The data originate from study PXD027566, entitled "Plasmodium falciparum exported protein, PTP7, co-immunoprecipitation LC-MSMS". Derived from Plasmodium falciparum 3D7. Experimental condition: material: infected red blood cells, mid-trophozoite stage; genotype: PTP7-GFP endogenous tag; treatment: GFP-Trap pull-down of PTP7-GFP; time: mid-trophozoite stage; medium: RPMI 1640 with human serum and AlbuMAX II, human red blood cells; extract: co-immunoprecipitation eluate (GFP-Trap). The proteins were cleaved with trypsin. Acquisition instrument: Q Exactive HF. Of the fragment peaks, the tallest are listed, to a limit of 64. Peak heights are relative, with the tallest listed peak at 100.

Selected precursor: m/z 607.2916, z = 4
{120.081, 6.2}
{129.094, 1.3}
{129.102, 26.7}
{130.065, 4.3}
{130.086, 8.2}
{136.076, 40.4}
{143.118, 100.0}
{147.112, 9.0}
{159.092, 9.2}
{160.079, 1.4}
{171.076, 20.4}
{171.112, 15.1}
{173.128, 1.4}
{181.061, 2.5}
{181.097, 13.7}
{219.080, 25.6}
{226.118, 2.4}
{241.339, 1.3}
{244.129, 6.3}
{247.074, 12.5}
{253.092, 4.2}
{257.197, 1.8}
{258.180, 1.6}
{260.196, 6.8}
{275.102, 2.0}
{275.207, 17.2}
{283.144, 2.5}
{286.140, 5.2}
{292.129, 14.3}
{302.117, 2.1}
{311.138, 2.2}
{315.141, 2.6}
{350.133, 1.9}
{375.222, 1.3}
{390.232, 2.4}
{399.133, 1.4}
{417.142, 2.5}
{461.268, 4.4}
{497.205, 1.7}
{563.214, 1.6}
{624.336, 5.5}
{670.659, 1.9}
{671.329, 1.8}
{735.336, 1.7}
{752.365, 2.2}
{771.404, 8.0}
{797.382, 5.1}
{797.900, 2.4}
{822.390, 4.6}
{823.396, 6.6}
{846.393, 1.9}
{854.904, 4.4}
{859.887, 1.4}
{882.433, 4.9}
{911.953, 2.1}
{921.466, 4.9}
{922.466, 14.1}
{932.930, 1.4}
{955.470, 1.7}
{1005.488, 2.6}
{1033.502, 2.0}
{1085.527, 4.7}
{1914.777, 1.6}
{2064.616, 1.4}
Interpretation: GIDMTSLDHDKQWQFYADKK
Estimated probability: 99%
Modifications: none
Chemical formula: C108H160N28O34S
Calculated monoisotopic mass: 2425.1372 Da
Precursor error: +0.0 ppm
Explained intensity: 72%
From protein: V-type proton ATPase catalytic subunit A (vapA, Q76NM6)
Residues: 114-133
Organism: Plasmodium falciparum
Precursor neutral mass: 2425.137 Da
Residues whose order the peaks leave open: G1-I2, T5-L7, H9-Q12, W13-Q14
Annotation:
immonium F: 120.08
y1-18: 129.10
y1-17: 130.09
immonium Y: 136.08
a2: 143.12
y1: 147.11
immonium W: 159.09
b2: 171.11
internal DM-28: 219.08
internal DK: 244.13
internal DM: 247.07
internal DH: 253.09
y2-18: 257.20
y2-17: 258.18
y2: 275.21
internal FY-28: 283.14
b3: 286.14
internal FY: 311.14
internal YAD: 350.13
y3: 390.23
y4: 461.27
internal FYAD: 497.21
y5: 624.34
y16^3+: 670.66
y6: 771.40
y12^2+: 797.38
y13-17^2+: 846.39
y13^2+: 854.90
y7-17: 882.43
y16^2+: 1005.49
y8: 1085.53